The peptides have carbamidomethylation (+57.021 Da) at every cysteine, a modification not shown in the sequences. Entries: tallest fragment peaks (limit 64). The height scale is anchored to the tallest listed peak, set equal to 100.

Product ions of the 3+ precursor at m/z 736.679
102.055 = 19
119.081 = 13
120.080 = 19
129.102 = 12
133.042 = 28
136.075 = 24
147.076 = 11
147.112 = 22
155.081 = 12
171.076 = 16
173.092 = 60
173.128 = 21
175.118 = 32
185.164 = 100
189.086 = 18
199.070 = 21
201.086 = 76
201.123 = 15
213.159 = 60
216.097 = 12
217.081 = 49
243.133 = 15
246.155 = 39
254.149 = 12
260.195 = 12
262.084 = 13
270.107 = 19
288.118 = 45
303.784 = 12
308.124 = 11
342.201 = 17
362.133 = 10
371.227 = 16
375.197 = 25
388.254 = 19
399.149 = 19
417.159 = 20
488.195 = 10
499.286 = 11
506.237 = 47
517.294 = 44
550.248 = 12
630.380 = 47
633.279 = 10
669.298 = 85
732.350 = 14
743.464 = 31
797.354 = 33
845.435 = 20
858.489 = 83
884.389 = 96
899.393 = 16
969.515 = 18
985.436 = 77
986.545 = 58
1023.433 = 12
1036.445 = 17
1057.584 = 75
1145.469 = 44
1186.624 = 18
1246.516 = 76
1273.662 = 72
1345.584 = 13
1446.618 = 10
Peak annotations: 102.055: immonium E | 133.042: immonium C(cam) | 136.075: immonium Y | 171.076: int. TS-H2O | 173.092: int. EA-CO | 173.128: int. TV-CO | 175.118: y1 | 185.164: a2 | 189.086: int. TS | 199.070: int. ES-H2O | 201.086: int. EA | 201.123: int. TV | 213.159: b2 | 216.097: int. SQ | 217.081: int. ES | 243.133: int. LE | 246.155: y2 | 262.084: int. TC | 308.124: int. SYG | 342.201: b3 | 371.227: int. GLTV | 375.197: y3 | 506.237: y4 | 669.298: y5 | 797.354: y6 | 845.435: b8-H2O | 884.389: y7 | 985.436: y8 | 1145.469: y9 | 1246.516: y10 | 1345.584: y11 | 1446.618: y12
Plausible peptides:
1) VLESYGLTVTCTSQYMEAR	high, 99%
Modified residues: only the fixed ones; Share of listed intensity explained: 60%; Cleavages seen: 14 of 18; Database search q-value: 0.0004; Protein match: ZP domain-containing protein-like (LOC116286477, A0A6P8H8V9); Position in protein: 43-61; Residues whose order the peaks leave open: V1-L2, S4-L7

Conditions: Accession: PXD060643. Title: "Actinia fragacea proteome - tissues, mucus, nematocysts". organism=Actinia fragacea. Sample details: extract: SDT buffer protein extract, trypsin digest. For digestion, trypsin was used. How were the spectra acquired? On Q Exactive HF, using HCD.